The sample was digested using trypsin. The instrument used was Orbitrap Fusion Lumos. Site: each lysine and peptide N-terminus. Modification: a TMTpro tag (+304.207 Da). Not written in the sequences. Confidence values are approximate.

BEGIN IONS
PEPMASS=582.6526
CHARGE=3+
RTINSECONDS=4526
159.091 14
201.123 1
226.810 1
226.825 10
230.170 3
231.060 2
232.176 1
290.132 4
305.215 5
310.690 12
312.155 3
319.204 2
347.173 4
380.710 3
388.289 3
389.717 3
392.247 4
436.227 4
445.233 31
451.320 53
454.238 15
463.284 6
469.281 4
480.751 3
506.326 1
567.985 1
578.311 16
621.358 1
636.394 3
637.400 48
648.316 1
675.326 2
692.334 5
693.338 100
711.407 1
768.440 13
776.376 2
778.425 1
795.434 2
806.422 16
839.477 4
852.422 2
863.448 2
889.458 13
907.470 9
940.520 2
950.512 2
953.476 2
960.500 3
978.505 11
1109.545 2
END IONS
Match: SADDITAMWK
Confidence: 99%
Mods: only the fixed ones
Precursor error: +2.6 ppm
Share of listed intensity explained: 74%
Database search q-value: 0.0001
Precursor neutral mass: 1744.936 Da
Identified fragments: 451.320 [y1]; 637.400 [y2]; 319.204 [y2(2+)]; 768.440 [y3]; 839.477 [y4]; 940.520 [y5]; 392.247 [b1]; 463.284 [b2]; 578.311 [b3]; 693.338 [b4]; 806.422 [b5]; 907.470 [b6]; 978.505 [b7]; 1109.545 [b8]; 310.690 [y2-NH3(2+)]; 675.326 [b4-H2O]; 889.458 [b6-H2O]; 960.500 [b7-H2O]; 778.425 [a5]; 950.512 [a7]; 231.060 [internal-DD]; 159.091 [Imm-W]; 305.215 [cleaved tag]